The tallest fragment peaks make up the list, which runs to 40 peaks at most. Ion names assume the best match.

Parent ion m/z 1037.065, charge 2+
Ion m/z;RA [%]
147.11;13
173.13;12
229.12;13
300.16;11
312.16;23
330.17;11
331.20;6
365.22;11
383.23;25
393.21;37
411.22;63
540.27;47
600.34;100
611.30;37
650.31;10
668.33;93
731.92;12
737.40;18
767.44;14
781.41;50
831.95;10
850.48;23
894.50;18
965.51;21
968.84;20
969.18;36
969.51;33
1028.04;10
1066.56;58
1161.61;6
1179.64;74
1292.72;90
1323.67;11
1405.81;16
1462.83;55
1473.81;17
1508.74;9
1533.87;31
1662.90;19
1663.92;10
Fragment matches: y1 = 147.11 | y5 = 600.34 | y6 = 737.40 | y7 = 850.48 | y8 = 965.51 | y9 = 1066.56 | y10 = 1179.64 | y11 = 1292.72 | y12 = 1405.81 | y13 = 1462.83 | y13²⁺ = 731.92 | y14 = 1533.87 | y14²⁺ = 767.44 | y15 = 1662.90 | y15²⁺ = 831.95 | b3 = 312.16 | b4 = 411.22 | b5 = 540.27 | b6 = 611.30 | b7 = 668.33 | b8 = 781.41 | b9 = 894.50 | b14 = 1473.81 | b4-H2O = 393.21 | b7-H2O = 650.31 | a4 = 383.23 | int. VE = 229.12 | int. VEA = 300.16 | int. TVE = 330.17
Proposed peptides:
#1 [Gln->pyro-Glu]-QVTVEAGILLTDLHPQLDK, very strong
Mods: cyclisation to pyroglutamate on the N-terminus | Formula: C93H153N23O30 | Calculated mass: 2072.1154 Da | Intensity explained: 86% | Measured neutral mass: 2072.115 Da

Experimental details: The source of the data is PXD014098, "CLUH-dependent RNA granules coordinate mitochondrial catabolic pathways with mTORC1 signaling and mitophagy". Species: Mus musculus. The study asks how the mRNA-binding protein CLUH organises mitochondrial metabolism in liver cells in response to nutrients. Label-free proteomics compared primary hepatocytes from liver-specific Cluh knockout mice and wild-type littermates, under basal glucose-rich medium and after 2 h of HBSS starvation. Recorded for this sample: material: primary hepatocytes; genotype: liver-specific Cluh knockout. The protein sample was treated with trypsin for digestion. The mass spectrometer used was Q Exactive, with HCD as the fragmentation method.